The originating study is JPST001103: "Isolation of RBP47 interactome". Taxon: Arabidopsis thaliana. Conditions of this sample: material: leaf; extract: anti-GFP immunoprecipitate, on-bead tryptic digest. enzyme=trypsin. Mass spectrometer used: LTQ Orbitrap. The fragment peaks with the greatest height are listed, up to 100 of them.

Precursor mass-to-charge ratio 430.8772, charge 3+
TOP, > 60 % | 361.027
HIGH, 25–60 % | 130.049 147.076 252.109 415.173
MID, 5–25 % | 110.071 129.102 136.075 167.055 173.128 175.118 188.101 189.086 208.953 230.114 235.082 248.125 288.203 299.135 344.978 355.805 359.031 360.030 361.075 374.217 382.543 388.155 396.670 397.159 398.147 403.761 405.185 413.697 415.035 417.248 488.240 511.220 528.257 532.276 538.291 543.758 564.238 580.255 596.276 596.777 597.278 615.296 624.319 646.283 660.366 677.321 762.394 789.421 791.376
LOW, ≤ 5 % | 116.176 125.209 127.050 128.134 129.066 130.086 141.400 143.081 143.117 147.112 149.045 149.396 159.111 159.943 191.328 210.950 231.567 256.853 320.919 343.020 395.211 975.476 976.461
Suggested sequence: VSEGEEKDELR
Confidence: highly likely
Modified residues: none
Chemical formula: C52H87N15O23
Calculated mass: 1289.6099 Da
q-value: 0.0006
Ion assignments:
- y10^2 13C2, 597.278
- y10^2 13C, 596.777
- y10^2, 596.276
- y8^2, 488.240
- y9-H2O^2, 543.758
- y5, 660.366
- y2, 288.203
- y1, 175.118
- y6, 789.421
- y4, 532.276
- y3, 417.248
- y8, 975.476
- y6^2, 395.211
- a2, 159.111